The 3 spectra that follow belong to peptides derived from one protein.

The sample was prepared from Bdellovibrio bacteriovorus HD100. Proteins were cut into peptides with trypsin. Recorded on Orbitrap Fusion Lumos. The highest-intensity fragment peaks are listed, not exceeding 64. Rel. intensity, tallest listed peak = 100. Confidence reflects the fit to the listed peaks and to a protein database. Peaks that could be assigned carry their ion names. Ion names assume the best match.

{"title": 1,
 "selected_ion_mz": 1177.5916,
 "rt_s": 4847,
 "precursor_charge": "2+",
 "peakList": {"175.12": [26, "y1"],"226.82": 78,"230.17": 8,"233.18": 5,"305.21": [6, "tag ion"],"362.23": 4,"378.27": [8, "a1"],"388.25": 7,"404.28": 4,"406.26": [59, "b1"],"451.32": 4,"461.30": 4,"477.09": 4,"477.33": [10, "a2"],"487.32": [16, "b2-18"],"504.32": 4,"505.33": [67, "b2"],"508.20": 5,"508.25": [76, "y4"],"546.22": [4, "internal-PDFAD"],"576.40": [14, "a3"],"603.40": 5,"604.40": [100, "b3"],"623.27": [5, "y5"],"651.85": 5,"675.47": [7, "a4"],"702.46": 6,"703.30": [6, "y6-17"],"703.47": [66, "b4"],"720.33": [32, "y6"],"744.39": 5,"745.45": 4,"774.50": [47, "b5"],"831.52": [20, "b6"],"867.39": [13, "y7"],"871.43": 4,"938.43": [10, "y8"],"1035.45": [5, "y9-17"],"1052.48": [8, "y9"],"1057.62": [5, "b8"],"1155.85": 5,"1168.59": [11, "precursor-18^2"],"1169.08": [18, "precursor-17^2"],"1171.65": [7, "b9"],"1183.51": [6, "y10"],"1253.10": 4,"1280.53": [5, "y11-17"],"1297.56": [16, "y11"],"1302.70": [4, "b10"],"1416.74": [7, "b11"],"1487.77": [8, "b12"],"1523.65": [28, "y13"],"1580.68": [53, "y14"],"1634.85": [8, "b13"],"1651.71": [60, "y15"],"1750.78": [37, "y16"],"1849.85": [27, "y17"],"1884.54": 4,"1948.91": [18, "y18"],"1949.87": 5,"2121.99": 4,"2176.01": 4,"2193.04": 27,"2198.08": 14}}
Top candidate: [TMTpro]-TVVVAGPENMNAFPDFADR (prob. 0.99)

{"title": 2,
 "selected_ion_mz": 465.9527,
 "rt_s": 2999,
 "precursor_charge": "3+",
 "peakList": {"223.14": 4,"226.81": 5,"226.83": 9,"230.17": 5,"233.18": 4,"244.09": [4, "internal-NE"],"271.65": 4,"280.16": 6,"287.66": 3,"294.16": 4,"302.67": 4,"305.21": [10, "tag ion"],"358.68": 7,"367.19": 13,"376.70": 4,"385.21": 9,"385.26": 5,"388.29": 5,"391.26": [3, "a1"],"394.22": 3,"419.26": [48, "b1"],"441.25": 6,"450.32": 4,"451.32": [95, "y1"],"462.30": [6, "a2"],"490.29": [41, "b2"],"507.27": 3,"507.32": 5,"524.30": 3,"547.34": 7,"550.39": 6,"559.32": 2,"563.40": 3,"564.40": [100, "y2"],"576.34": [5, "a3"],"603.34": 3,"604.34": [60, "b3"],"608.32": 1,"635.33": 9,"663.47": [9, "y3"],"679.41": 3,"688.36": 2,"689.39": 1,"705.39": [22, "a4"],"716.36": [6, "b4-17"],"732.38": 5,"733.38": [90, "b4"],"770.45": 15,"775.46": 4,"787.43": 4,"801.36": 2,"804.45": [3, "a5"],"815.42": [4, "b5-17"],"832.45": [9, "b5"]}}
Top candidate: [TMTpro]-NANEVLK[TMTpro] (prob. 0.98)

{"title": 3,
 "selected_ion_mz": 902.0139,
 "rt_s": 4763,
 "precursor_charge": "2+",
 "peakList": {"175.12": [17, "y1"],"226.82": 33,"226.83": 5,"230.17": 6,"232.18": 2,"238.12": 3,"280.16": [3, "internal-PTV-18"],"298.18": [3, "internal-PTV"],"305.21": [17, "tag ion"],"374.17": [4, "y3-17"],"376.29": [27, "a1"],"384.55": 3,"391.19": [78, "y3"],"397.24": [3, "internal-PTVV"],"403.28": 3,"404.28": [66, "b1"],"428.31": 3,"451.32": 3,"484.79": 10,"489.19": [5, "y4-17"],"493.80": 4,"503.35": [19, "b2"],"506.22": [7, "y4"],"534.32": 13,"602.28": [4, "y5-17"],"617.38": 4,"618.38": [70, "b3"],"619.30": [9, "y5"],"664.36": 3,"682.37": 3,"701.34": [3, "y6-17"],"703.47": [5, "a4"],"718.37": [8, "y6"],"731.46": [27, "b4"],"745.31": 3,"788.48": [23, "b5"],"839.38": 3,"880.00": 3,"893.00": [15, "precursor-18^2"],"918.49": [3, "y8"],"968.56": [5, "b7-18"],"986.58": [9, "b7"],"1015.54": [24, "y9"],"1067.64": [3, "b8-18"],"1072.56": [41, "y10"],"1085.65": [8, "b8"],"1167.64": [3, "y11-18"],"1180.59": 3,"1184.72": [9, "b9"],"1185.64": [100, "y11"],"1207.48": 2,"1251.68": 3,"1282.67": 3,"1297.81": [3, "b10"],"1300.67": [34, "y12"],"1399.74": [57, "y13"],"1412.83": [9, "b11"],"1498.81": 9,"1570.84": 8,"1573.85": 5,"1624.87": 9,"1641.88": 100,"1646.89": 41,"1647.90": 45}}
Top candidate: [TMTpro]-VVDLGPTVVLDSER (prob. 0.99)

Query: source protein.
NADH dehydrogenase I chain G (nuoG, Q6MIR8).

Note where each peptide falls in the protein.
VVDLGPTVVLDSER (111-124), NANEVLK (274-280), TVVVAGPENMNAFPDFADR (372-390).

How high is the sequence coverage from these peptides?
Together they cover 40 out of 504 residues (8%).